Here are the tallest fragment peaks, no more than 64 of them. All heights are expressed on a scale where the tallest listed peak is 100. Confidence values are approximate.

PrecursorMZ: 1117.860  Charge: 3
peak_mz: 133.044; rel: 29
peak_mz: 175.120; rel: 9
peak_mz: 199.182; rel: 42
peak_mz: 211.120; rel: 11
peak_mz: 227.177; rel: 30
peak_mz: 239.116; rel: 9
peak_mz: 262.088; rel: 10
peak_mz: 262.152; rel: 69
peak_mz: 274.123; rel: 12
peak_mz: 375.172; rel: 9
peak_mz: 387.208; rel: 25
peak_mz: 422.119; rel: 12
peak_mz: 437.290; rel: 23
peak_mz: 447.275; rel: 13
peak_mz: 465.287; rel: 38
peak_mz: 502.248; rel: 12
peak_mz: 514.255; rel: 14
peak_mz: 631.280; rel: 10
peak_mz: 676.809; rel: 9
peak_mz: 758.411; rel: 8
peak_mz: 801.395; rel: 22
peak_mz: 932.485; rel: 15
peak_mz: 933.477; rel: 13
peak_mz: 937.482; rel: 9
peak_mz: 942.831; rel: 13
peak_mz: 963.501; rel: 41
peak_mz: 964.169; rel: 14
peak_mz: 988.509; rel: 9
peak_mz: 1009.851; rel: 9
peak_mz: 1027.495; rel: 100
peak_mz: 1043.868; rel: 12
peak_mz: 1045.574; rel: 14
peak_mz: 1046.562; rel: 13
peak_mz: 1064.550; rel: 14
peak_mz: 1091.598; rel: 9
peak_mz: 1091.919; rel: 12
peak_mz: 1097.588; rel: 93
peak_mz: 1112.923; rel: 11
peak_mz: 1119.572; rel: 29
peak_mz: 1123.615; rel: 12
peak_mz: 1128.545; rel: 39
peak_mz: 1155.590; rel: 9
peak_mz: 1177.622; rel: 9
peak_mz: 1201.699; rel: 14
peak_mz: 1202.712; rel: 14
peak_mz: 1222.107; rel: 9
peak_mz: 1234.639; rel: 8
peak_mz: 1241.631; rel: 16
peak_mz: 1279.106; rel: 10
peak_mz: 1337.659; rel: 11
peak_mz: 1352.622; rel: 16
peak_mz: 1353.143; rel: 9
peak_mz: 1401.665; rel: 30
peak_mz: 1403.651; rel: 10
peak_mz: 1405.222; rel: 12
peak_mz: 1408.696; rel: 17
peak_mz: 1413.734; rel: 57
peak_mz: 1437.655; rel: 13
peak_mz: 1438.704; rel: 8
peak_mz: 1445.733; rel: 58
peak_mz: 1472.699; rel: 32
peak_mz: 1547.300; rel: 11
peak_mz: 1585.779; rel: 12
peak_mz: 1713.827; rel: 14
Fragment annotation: y4 (502.248), y7 (801.395), y9 (1027.495), y9 2+ (514.255), y10 (1128.545), y11 (1241.631), y12 (1401.665), y13 (1472.699), y14 (1585.779), y16 (1713.827), y25 2+ (1279.106), b2 (227.177), b3 (387.208), b12 (1352.622), y9-CH4SO (963.501), y10-CH4SO (1064.550), y11-CH4SO (1177.622), y12-CH4SO (1337.659), y13-CH4SO (1408.696), a2 (199.182), int. IC[Carbamidomethyl]T (375.172), int. C[Carbamidomethyl]TC[Carbamidomethyl] (422.119), C(cam) immonium (133.044)
Sequence: IIC[Carbamidomethyl]TC[Carbamidomethyl]FN[Deamidated]GASNISQAGALAC[Carbamidomethyl]LTPEGLEAM[Oxidation]HK
Confidence: low
Other contenders: IIC[Carbamidomethyl]TC[Carbamidomethyl]FNGASN[Deamidated]ISQAGALAC[Carbamidomethyl]LTPEGLEAM[Oxidation]HK [very low]
The fragments leave the site open.

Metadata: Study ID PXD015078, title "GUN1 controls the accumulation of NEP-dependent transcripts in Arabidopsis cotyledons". The sample comes from Arabidopsis thaliana. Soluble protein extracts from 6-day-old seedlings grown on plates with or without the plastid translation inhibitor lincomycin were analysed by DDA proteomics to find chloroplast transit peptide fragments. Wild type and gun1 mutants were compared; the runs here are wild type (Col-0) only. Recorded for this sample: strain: Col-0; genotype: wild type; material: seedlings (cotyledons); treatment: lincomycin; time: 6 days after sowing; extract: soluble protein fraction. The protein sample was treated with trypsin for digestion. Measurements were performed with Q Exactive as the instrument.